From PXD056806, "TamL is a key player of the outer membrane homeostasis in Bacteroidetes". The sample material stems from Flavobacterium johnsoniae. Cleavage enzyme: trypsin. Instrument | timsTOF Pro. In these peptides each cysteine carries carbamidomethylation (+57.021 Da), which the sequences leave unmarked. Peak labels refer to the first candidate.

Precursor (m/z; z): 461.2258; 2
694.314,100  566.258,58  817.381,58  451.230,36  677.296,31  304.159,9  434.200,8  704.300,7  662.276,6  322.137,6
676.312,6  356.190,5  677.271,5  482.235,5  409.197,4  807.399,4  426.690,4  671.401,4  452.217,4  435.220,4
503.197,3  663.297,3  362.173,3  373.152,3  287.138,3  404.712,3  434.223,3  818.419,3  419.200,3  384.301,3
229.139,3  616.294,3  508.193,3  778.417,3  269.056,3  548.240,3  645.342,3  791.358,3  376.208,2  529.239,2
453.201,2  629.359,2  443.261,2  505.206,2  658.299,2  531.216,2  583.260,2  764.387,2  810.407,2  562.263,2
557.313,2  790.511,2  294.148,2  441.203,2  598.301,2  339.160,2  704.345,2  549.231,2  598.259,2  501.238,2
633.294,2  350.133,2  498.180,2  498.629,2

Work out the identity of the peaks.
304.16  y2 +ER
451.23  y3 +F
566.26  y4 +D
694.31  y5 +Q
807.40  y6 +L
356.19  b3 +NLQ
287.14  y2-NH3
434.20  y3-NH3
548.24  y4-H2O
549.23  y4-NH3
676.31  y5-H2O
677.30  y5-NH3
339.16  b3-NH3
453.20  b4-H2O
452.22  prec-H2O++

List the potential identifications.
NLQDFER [0.99]

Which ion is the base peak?
Ion: y5. m/z: 694.314. Corresponds to the last 5 residues (QDFER), charge 1+.

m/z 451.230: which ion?
m/z 451.230 is identified as y3, representing the last 3 residues (FER), charge 1+.